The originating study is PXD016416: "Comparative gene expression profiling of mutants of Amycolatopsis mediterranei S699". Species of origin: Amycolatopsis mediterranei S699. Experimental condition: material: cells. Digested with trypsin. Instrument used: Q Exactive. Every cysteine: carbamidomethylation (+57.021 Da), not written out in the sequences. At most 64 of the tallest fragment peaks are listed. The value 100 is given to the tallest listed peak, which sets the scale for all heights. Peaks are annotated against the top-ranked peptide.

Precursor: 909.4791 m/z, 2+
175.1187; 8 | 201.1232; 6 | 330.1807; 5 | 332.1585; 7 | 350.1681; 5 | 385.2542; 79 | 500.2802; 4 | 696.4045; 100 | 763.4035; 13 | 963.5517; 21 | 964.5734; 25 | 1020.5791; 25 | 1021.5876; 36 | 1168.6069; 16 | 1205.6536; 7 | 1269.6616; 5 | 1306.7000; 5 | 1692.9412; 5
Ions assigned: 175.1187 y1 +R, 385.2542 y3 +PL, 500.2802 y4 +D, 696.4045 y6 +PV, 963.5517 y9 +PGI, 1020.5791 y10 +G, 201.1232 b2 +VT, 330.1807 b3-H2O, 332.1585 int TFT-H2O, 350.1681 int TFT
First choice: VTFTTTM[Oxidation]GPGIPVDPLR
Match probability: 90%
Elemental formula: C81H132N20O25S
Calculated monoisotopic mass: 1816.9393 Da
Mass error: +2.4 ppm
Bond coverage: 7 of 16
From protein: Large ribosomal subunit protein uL1 (rplA, A0A9R0NR46)
Location: 212-228
Observed mass: 1816.944 Da
Order not fixed by the main ion series: V1-T2, F3-M7, P9-I11, P12-V13, P15-L16